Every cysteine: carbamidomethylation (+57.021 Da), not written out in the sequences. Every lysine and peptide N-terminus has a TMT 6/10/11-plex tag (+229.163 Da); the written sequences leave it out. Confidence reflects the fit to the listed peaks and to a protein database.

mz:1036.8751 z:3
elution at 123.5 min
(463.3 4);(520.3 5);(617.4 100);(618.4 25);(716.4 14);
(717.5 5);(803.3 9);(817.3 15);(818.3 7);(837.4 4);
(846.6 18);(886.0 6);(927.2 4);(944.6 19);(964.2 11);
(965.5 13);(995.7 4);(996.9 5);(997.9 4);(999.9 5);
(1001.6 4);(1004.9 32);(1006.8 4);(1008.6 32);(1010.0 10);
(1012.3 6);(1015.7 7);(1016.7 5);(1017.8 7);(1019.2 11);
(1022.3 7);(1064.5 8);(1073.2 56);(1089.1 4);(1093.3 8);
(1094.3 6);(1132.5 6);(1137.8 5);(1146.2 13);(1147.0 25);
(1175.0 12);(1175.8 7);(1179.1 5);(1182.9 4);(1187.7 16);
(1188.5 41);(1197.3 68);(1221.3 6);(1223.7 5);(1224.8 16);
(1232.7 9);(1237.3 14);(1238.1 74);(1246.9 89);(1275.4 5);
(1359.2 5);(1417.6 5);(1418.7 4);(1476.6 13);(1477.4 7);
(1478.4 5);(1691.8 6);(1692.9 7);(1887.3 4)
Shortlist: {"YYRITYGETGGNSPVQEFTVPGSK": "confident, 99%"}
Modifications: only the fixed ones
Chemical formula: C135[13C]8H216N32[15N]2O43
Error: +2.1 ppm
Share of listed intensity explained: 71%
Protein's organism: Homo sapiens
Matched peaks:
(463.3 4) (y2);(520.3 5) (y3);(617.4 100) (y4);(618.4 25) (y4 isotope);(716.4 14) (y5);
(717.5 5) (y5 isotope);(803.3 9) (b12²⁺);(817.3 15) (y6);(818.3 7) (y6 isotope);(837.4 4) (b13-H2O²⁺);
(846.6 18) (b13²⁺);(886.0 6) (b14-H2O²⁺);(927.2 4) (none);(944.6 19) (b15²⁺);(964.2 11) (y7);
(965.5 13) (none);(995.7 4) (none);(996.9 5) (none);(997.9 4) (none);(999.9 5) (none);
(1001.6 4) (none);(1004.9 32) (none);(1006.8 4) (none);(1008.6 32) (b16²⁺);(1010.0 10) (none);
(1012.3 6) (none);(1015.7 7) (none);(1016.7 5) (none);(1017.8 7) (none);(1019.2 11) (none);
(1022.3 7) (none);(1064.5 8) (b17-NH3²⁺ or b17-H2O²⁺);(1073.2 56) (b17²⁺);(1089.1 4) (none);(1093.3 8) (y8);
(1094.3 6) (y8 isotope);(1132.5 6) (none);(1137.8 5) (none);(1146.2 13) (none);(1147.0 25) (b18²⁺);
(1175.0 12) (none);(1175.8 7) (none);(1179.1 5) (none);(1182.9 4) (none);(1187.7 16) (none);
(1188.5 41) (b19-NH3²⁺ or b19-H2O²⁺);(1197.3 68) (b19²⁺);(1221.3 6) (none);(1223.7 5) (none);(1224.8 16) (none);
(1232.7 9) (none);(1237.3 14) (none);(1238.1 74) (b20-NH3²⁺ or b20-H2O²⁺);(1246.9 89) (b20²⁺);(1275.4 5) (b8);
(1359.2 5) (none);(1417.6 5) (y11);(1418.7 4) (y11 isotope);(1476.6 13) (none);(1477.4 7) (none);
(1478.4 5) (none);(1691.8 6) (b13);(1692.9 7) (b13 isotope);(1887.3 4) (none)

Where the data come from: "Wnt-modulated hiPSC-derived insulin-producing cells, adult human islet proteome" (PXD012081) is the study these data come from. The sample comes from Homo sapiens. Recorded for this sample: run type: fraction series; material: hiPSC-derived pancreatic endocrine cells and adult pancreatic islets (mixed in TMT pool); extract: basic pH reversed-phase peptide fraction. Digestion protease: trypsin. Mass spectrometer Orbitrap Fusion, fragmentation CID. Expect fragment mass errors of up to 0.5 m/z.